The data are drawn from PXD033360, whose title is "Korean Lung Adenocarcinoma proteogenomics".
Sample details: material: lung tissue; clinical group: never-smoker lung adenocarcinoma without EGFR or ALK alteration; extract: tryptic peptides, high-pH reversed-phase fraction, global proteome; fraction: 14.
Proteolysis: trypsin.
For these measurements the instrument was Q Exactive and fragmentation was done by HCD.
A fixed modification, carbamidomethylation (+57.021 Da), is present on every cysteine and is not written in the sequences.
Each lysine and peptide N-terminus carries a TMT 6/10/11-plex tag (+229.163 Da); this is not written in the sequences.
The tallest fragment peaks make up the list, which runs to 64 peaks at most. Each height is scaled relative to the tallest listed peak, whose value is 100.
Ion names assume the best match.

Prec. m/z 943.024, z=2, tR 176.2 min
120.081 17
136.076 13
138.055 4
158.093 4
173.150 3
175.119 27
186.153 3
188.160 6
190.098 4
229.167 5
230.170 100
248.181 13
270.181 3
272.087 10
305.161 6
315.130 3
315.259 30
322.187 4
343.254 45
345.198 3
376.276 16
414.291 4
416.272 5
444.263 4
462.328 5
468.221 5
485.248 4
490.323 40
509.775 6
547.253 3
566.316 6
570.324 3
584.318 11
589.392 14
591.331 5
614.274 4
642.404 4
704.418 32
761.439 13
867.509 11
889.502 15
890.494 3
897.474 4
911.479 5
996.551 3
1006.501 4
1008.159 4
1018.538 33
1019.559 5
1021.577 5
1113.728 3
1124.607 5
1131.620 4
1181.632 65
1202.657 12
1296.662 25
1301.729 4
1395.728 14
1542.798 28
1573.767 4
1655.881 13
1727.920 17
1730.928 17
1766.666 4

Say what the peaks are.
175.119 y1; 322.187 y2; 485.248 y3; 584.318 y4; 867.509 y7; 996.551 y8; 1124.607 y9; 1181.632 y10; 1296.662 y11; 1395.728 y12; 1542.798 y13; 343.254 b1; 490.323 b2; 589.392 b3; 704.418 b4; 761.439 b5; 889.502 b6; 1018.538 b7; 1131.620 b8; 1202.657 b9; 1301.729 b10; 158.093 y1-NH3; 305.161 y2-NH3; 468.221 y3-NH3; 315.259 a1; 462.328 a2; 270.181 int(AVV); 315.130 int(GQE); 120.081 imm F; 136.076 imm Y; 230.170 intact tag

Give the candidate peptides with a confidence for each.
LFVDGQEIAVVYFR (almost certain)